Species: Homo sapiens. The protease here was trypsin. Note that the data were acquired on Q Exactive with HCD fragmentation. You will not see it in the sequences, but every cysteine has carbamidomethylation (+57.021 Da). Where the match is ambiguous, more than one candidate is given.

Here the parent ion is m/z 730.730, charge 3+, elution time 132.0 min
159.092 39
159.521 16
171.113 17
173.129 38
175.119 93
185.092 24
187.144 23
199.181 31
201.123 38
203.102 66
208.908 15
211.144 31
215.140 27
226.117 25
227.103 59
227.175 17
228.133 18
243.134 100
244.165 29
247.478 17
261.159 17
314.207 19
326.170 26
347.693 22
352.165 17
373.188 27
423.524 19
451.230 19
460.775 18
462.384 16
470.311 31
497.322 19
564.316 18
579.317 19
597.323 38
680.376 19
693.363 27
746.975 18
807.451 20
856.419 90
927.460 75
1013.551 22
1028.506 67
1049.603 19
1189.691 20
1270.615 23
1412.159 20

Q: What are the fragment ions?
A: 173.129 -> internal-SI-CO, 175.119 -> y(1), 187.144 -> internal-LT-CO, 199.181 -> internal-LL-CO, 201.123 -> internal-SI, 211.144 -> internal-PL, 215.140 -> internal-LT, 226.117 -> y(3)^2, 227.103 -> b(2), 227.175 -> internal-LL, 243.134 -> internal-LE, 261.159 -> internal-IF, 326.170 -> b(3), 451.230 -> y(3), 564.316 -> y(4), 579.317 -> b(6)-H2O, 597.323 -> b(6), 693.363 -> y(5), 807.451 -> b(8), 856.419 -> y(6), 927.460 -> y(7), 1028.506 -> y(8), 1049.603 -> b(10), 1270.615 -> y(10)

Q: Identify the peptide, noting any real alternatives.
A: PEVSIAPLLELTAYEIFER [99%]

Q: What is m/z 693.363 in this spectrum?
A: The ion observed at m/z 693.363 is y(5). It represents the last 5 residues (EIFER), charge 1+.